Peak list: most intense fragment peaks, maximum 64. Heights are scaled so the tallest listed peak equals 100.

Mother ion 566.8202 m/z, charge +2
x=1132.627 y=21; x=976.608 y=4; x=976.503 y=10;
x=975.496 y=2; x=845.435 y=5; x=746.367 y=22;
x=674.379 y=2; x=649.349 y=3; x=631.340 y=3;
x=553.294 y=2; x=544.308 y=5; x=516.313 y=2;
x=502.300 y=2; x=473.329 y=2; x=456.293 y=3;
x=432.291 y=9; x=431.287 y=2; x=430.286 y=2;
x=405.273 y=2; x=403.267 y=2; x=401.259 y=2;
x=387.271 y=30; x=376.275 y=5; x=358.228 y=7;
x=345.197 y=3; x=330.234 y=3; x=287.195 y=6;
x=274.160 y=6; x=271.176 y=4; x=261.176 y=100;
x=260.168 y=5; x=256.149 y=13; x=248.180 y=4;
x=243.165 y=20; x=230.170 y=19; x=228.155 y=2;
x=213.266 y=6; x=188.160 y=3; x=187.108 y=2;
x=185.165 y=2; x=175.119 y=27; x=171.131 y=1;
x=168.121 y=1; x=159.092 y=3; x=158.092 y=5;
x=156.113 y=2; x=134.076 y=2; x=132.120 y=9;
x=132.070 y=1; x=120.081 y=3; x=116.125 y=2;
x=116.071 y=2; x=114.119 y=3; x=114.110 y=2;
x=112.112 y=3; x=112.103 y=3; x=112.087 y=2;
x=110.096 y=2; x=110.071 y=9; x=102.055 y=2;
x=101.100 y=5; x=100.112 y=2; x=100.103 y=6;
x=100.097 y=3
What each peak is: 175.12 y1, 387.27 y3, 502.30 y4, 287.20 b1, 358.23 b2, 544.31 b3, 631.34 b4, 746.37 b5, 845.44 b6, 158.09 y1-NH3, 271.18 y2-NH3, 330.23 a2, 516.31 a3, 1132.63 prec, 112.09 immonium R-NH3, 159.09 immonium W, 230.17 cleaved tag
Top candidate: [TMT6plex]-GAWSN[Deamidated]VLR
ID confidence: confident, 99%
Modifications: a TMT 6/10/11-plex tag on the N-terminus and deamidation on N5; Calculated monoisotopic mass: 1131.6239 Da; Precursor error: +1.7 ppm; Intensity explained: 37%; Cleavages seen: 7 of 7; Neutral mass: 1131.626 Da; Order not fixed by the main ion series: none

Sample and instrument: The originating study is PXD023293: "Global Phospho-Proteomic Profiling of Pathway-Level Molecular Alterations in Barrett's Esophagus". Origin (species): Homo sapiens. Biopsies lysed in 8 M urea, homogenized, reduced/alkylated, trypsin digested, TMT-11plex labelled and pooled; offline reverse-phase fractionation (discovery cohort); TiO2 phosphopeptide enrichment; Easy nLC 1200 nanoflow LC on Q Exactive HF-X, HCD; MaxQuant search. Sample conditions: material: esophageal biopsy; multiplexed: Barrett's esophagus, paired adjacent normal and non-Barrett's control biopsies. enzyme=trypsin. Source instrument: Q Exactive HF-X. The software merged each recognised isotope cluster into one peak at charge 1.